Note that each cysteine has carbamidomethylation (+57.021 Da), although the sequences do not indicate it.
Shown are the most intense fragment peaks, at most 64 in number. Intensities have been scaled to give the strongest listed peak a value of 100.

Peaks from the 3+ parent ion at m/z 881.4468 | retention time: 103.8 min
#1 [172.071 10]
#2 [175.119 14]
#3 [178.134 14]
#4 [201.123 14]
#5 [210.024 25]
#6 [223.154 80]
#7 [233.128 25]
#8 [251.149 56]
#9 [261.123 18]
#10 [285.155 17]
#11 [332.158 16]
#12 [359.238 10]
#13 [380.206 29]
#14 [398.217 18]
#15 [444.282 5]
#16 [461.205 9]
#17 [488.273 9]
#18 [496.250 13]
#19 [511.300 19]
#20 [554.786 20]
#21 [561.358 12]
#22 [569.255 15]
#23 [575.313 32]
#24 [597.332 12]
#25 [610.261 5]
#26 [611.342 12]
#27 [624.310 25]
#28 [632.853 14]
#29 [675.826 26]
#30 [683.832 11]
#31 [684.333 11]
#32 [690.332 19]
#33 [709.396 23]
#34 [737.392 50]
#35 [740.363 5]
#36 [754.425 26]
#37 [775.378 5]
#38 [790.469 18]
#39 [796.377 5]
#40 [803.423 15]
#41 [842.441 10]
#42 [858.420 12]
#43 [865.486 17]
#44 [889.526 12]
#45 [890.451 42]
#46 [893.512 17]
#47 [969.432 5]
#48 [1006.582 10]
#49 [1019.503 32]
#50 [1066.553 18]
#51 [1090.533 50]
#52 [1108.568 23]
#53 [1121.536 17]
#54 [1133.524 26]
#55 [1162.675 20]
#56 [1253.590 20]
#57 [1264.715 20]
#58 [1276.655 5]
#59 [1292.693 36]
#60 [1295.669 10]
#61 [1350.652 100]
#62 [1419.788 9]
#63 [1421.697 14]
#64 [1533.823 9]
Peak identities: 175.12 (y_1 +R) | 359.24 (y_3 +AL) | 488.27 (y_4 +E) | 575.31 (y_5 +S) | 690.33 (y_6 +D) | 803.42 (y_7 +L) | 890.45 (y_8 +S) | 1019.50 (y_9 +E) | 1090.53 (y_10 +A) | 1253.59 (y_11 +Y) | 1350.65 (y_12 +P) | 675.83 (y_12^2) | 1421.70 (y_13 +A) | 496.25 (b_4) | 624.31 (b_5 +Q) | 737.39 (b_6 +L) | 865.49 (b_7 +K) | 1108.57 (b_9 +QD) | 554.79 (b_9^2) | 1292.69 (b_11 +LA) | 709.40 (a_6) | 201.12 (internal-SL) | 233.13 (internal-PY-CO) | 261.12 (internal-PY) | 332.16 (internal-APY) | 461.21 (internal-PYAE)
Matches:
  [Gln->pyro-Glu]-QRVEQLKQDLAPYAESLDSEALR, fairly high
Formula: C114H184N32O40 | Mass error: -6.1 ppm | Matched intensity: 52% | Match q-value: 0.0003 | Order not fixed by the main ion series: Q1-E4, Q8-D9, A21-L22

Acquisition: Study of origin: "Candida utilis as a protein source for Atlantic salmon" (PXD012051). Sample: Salmo salar. Plasma diluted to 40 µg protein, in-solution trypsin digestion, ZipTip C18 cleanup; nanoLC on 50 cm Acclaim PepMap C18 coupled to Q Exactive, DDA top-10 HCD, label-free MS1 quantification with MaxQuant. The sample: material: blood plasma. Cleaved with trypsin. Mass spectrometer used: Q Exactive.